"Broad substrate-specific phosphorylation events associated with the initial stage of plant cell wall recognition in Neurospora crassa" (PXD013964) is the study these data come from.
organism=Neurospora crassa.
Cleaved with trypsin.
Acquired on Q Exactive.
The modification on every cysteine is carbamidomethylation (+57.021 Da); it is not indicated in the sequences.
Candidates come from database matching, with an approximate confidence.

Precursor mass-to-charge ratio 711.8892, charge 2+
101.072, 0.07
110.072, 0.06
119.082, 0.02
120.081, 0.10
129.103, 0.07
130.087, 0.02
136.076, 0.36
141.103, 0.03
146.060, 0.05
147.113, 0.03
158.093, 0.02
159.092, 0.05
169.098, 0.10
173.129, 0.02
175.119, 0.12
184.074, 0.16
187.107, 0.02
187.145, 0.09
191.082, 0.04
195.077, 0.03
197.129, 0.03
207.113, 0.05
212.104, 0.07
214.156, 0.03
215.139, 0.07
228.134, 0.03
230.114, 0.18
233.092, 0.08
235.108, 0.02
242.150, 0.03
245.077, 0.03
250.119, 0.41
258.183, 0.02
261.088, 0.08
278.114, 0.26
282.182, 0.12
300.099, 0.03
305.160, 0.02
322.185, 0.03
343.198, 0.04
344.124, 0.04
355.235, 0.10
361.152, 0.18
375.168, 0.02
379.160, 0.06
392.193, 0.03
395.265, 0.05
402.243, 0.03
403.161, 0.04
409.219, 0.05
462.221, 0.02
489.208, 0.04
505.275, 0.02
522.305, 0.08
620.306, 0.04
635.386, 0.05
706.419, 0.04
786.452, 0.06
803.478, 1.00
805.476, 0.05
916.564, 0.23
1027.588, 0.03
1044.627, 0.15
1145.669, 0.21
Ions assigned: [(101.072, "immonium Q"), (120.081, "immonium F"), (136.076, "immonium Y"), (141.103, "int PA-CO"), (158.093, "y1-NH3"), (169.098, "int PA"), (175.119, "y1"), (207.113, "int SF-CO"), (212.104, "int TQ-H2O"), (214.156, "int QL-CO"), (230.114, "int TQ"), (235.108, "int SF"), (242.150, "int QL"), (250.119, "a2"), (261.088, "b2-NH3"), (278.114, "b2"), (282.182, "int LPA"), (305.160, "y2-NH3"), (322.185, "y2"), (343.198, "int TQL"), (361.152, "b3-H2O"), (379.160, "b3"), (392.193, "y3-NH3"), (395.265, "int LPAI"), (402.243, "y7++"), (409.219, "y3"), (489.208, "b4-H2O"), (505.275, "y4-NH3"), (522.305, "y4"), (620.306, "b5"), (635.386, "y5"), (706.419, "y6"), (786.452, "y7-NH3"), (803.478, "y7"), (916.564, "y8"), (1027.588, "y9-NH3"), (1044.627, "y9"), (1145.669, "y10")]
Peptide matches:
* NYTQLPAILSFR, probability 99%
Formula: C66H103N17O18
Theoretical neutral mass: 1421.7667 Da
Matched intensity: 79%
Bonds covered: 10 of 11
Taxon: Neurospora crassa
Residues whose order the peaks leave open: N1-Y2